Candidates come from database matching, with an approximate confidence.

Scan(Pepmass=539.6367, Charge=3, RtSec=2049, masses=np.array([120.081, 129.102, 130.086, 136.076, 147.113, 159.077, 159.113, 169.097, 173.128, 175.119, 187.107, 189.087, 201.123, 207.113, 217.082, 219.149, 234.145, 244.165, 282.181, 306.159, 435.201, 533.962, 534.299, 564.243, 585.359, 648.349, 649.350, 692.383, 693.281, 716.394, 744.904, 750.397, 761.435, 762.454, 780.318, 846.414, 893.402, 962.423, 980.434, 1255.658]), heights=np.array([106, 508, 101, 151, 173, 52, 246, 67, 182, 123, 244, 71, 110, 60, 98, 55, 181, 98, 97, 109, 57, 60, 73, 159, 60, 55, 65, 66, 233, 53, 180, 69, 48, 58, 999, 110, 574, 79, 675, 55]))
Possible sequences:
1. KGAGITELRQSLESK	0.90
Monoisotopic mass: 1615.8893 Da
Mass error: -0.7 ppm
Share of listed intensity explained: 24%
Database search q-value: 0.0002
Organism: Fervidobacterium pennivorans
Observed mass: 1615.888 Da
Peak labels: 120.081: b_3-H2O 2+; 129.102: y_1-H2O; 130.086: y_1-NH3; 147.113: y_1; 169.097: b_2-NH3; 234.145: y_2; 533.962: p-NH3 3+; 534.299: p-NH3 3+ isotope; 692.383: b_13 2+; 716.394: y_13 2+; 744.904: y_14 2+

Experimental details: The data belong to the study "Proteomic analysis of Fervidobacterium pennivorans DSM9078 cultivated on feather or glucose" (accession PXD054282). Species of origin: Fervidobacterium pennivorans DSM 9078. Experimental condition: strain: DSM 9078; genome: CP003260. Digestion protease: trypsin. Data acquired on Orbitrap Exploris 480.